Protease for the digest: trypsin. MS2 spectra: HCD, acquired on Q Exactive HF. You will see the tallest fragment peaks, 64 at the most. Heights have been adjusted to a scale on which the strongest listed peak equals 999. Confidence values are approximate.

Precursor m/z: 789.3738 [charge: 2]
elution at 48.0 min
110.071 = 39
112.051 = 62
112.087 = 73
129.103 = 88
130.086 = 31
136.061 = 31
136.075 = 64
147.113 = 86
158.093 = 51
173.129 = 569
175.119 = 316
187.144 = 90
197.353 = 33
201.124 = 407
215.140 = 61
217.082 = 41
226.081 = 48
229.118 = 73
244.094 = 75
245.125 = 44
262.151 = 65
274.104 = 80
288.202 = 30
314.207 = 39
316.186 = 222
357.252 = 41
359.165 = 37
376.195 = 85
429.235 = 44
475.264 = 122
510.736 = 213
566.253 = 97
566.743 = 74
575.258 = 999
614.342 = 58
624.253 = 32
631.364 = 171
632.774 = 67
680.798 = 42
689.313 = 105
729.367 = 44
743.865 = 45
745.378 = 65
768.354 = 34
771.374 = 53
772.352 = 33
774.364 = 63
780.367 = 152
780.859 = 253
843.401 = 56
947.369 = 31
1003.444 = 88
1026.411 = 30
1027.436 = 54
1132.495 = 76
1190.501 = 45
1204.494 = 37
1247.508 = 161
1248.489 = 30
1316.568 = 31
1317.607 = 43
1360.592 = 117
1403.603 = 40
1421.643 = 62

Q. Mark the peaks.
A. y1 +R = 175.119, y2 +S = 262.151, y3 +N = 376.195, y4 +V = 475.264, y5 +R = 631.364, y8(2+) +C[+57.0215]ND = 510.736, y9(2+) +E = 575.258, y10(2+) +D = 632.774, y11(2+) +L = 689.313, b2 +SI = 201.124, b3 +L = 314.207, b4 +D = 429.235, y1-17 = 158.093, y2-17 = 245.125, y3-17 = 359.165, y5-17 = 614.342, y6-17 = 729.367, y7-17 = 843.401, y8-17 = 1003.444, y9-18(2+) = 566.253, y9-17(2+) = 566.743, y10-17 = 1247.508, y10-17(2+) = 624.253, y11-17 = 1360.592, y11-17(2+) = 680.798, a2 = 173.129, p-18(2+) = 780.367, p-17(2+) = 780.859, int. LD = 229.118, R-17 immonium = 112.087

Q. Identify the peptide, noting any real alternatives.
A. SILDEC[+57.0215]NDRVNSR (0.99)